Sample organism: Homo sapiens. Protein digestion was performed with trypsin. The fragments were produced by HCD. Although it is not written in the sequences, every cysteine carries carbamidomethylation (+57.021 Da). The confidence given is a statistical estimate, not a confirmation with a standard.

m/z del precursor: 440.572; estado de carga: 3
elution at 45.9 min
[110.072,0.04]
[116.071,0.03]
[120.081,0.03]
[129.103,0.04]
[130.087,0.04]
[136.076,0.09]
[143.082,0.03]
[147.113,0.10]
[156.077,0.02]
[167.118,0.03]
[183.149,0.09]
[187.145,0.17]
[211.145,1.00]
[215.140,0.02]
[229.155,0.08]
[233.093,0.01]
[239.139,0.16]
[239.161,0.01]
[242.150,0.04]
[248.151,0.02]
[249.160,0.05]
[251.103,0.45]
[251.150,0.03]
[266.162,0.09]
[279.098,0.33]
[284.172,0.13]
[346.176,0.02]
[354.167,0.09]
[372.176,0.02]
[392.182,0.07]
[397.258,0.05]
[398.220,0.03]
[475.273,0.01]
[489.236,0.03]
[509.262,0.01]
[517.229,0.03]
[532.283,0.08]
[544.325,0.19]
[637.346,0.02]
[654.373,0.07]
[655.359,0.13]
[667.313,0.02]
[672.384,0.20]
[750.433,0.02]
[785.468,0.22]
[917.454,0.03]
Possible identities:
  (ac)-TIDYIQFLHK (0.99)
Mods: acetylation on the N-terminus
Molecular formula: C63H94N14O17
Protein's organism: Homo sapiens
Order not fixed by the main ion series: T1-I2
Explained peaks:
[110.072,0.04] imm(H)
[116.071,0.03] a1
[120.081,0.03] imm(F)
[129.103,0.04] y1-H2O
[130.087,0.04] y1-NH3
[136.076,0.09] imm(Y)
[143.082,0.03] unassigned
[147.113,0.10] y1
[156.077,0.02] unassigned
[167.118,0.03] unassigned
[183.149,0.09] unassigned
[187.145,0.17] unassigned
[211.145,1.00] unassigned
[215.140,0.02] unassigned
[229.155,0.08] a2
[233.093,0.01] unassigned
[239.139,0.16] b2-H2O
[239.161,0.01] unassigned
[242.150,0.04] unassigned
[248.151,0.02] unassigned
[249.160,0.05] unassigned
[251.103,0.45] unassigned
[251.150,0.03] unassigned
[266.162,0.09] y2-H2O
[279.098,0.33] unassigned
[284.172,0.13] y2
[346.176,0.02] unassigned
[354.167,0.09] b3-H2O
[372.176,0.02] b3
[392.182,0.07] internal-IDY
[397.258,0.05] y3
[398.220,0.03] internal-FLH
[475.273,0.01] unassigned
[489.236,0.03] unassigned
[509.262,0.01] unassigned
[517.229,0.03] b4-H2O
[532.283,0.08] y8(2+)
[544.325,0.19] y4
[637.346,0.02] unassigned
[654.373,0.07] unassigned
[655.359,0.13] y5-NH3
[667.313,0.02] unassigned
[672.384,0.20] y5
[750.433,0.02] unassigned
[785.468,0.22] y6
[917.454,0.03] unassigned